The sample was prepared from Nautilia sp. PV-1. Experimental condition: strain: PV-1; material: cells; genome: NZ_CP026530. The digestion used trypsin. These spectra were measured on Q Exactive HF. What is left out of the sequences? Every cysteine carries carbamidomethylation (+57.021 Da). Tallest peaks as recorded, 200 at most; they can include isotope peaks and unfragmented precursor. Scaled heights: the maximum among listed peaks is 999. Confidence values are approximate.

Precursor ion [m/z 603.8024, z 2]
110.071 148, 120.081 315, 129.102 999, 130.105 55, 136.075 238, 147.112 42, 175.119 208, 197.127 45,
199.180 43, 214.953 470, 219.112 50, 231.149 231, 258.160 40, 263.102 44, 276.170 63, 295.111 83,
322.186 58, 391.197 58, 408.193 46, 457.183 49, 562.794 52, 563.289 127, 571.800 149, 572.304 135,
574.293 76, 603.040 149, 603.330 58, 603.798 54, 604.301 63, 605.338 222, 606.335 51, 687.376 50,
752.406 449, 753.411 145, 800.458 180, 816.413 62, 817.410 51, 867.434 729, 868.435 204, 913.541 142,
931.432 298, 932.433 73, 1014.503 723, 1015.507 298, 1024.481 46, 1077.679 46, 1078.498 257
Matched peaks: 867.434 (y7-CH4SO) | 1014.503 (y8-CH4SO) | 752.406 (y6-CH4SO) | 120.081 (immonium F) | 931.432 (y7) | 1015.507 (y8-CH4SO 13C) | 1078.498 (y8) | 605.338 (y5-CH4SO) | 175.119 (y1) | 868.435 (y7-CH4SO 13C) | 571.800 (prec-CH4SO++) | 753.411 (y6-CH4SO 13C) | 572.304 (prec-CH4SO++ 13C) | 932.433 (y7 13C) | 604.301 (prec++ 13C) | 276.170 (b2) | 816.413 (y6) | 391.197 (b3) | 322.186 (y2) | 603.798 (prec++) | 817.410 (y6 13C) | 258.160 (b2-H2O)
Rank 1: KFDFSM[+15.9949]IFR
Est. probability: 0.99
Mods: oxidation on M6 | Elemental formula: C57H83N13O14S | Mass error: -0.1 ppm | Bond coverage: 5 of 8 | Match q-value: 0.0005 | Source protein: glutamate synthase (NADPH) (NAMH_1569, B9L6G9) | Neutral mass: 1205.590 Da
Probably mixed in: YMILLGEVGGR (2+), giving 295.111 (b2) | 408.193 (b3) | 574.293 (y6) | 687.376 (y7) | 800.458 (y8) | 913.541 (y9)